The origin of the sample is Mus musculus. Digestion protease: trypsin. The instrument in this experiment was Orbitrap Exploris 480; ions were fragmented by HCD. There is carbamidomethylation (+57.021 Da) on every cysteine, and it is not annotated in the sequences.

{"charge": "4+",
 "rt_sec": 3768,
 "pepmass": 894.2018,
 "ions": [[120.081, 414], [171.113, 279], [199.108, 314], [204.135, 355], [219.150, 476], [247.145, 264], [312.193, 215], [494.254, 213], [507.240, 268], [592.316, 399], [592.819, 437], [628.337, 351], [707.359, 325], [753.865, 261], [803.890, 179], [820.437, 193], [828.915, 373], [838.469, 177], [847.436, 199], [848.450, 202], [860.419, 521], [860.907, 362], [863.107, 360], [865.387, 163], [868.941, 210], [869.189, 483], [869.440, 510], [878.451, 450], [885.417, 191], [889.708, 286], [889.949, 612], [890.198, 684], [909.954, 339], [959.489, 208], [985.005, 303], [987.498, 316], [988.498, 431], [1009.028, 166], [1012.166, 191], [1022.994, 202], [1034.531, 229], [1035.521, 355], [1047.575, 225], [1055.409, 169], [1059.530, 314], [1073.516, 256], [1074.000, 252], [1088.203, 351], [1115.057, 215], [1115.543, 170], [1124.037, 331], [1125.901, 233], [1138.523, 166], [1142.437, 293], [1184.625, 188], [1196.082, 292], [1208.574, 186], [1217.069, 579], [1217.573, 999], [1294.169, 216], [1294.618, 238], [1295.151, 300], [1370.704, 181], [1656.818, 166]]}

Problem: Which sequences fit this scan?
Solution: TPLSAAAHTHPVYCVNVVGTQN[+0.9840]AHNLISISTDGK
Estimated confidence: 0.95
Alternatives: none in contention

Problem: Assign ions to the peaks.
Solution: 171.113 is a2, 199.108 is b2, 204.135 is y2, 312.193 is b3, 494.254 is b10²⁺, 507.240 is y5, 592.316 is b12²⁺, 592.819 is y11²⁺, 628.337 is y12²⁺, 707.359 is y7, 753.865 is b14²⁺, 820.437 is y8, 828.915 is y16²⁺, 860.419 is b16²⁺, 863.107 is y24³⁺, 868.941 is y33⁴⁺, 869.189 is y33⁴⁺ 13C, 869.440 is y17-H2O²⁺, 878.451 is y17²⁺, 889.708 is precursor-H2O⁴⁺, 889.949 is precursor-NH3⁴⁺, 890.198 is precursor-NH3⁴⁺ 13C, 909.954 is b17²⁺, 959.489 is b18²⁺, 985.005 is y19²⁺, 987.498 is b10, 1034.531 is y20²⁺, 1035.521 is y29³⁺, 1047.575 is y10, 1088.203 is y31³⁺, 1125.901 is y32³⁺, 1184.625 is y11, 1196.082 is y22²⁺, 1370.704 is y13, 1656.818 is y16